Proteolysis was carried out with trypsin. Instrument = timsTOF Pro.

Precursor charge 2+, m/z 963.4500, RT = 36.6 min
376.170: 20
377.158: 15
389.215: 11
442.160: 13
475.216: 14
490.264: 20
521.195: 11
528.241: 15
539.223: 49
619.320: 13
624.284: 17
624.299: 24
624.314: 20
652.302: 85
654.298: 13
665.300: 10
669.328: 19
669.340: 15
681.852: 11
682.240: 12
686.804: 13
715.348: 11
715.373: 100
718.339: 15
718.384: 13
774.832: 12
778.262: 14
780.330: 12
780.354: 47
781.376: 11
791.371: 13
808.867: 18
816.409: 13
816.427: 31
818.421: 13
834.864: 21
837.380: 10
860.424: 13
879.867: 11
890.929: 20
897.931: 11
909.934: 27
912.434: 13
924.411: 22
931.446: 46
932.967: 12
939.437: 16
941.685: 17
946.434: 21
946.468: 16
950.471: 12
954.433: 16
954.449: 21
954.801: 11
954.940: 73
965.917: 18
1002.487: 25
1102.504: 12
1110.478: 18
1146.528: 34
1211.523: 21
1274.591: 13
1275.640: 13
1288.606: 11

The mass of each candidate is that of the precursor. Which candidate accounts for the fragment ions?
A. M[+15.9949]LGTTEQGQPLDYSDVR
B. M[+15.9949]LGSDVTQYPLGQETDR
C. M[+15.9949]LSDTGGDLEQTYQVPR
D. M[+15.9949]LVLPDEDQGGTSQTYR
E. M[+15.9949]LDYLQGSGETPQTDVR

E
Matches among the b and y ions: 1 for A, 0 for B, 0 for C, 0 for D and 14 for E.

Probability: 99%
Explained peaks:
389.215,y3
475.216,b4-CH4SO
490.264,y4
539.223,b4
652.302,b5
715.373,y6
780.354,b6
816.427,y7
837.380,b7
924.411,b8
931.446,precursor-CH4SO 2+
954.449,precursor-H2O 2+
954.940,precursor-NH3 2+
1002.487,y9
1110.478,b10
1146.528,y11
1211.523,b11
1274.591,y12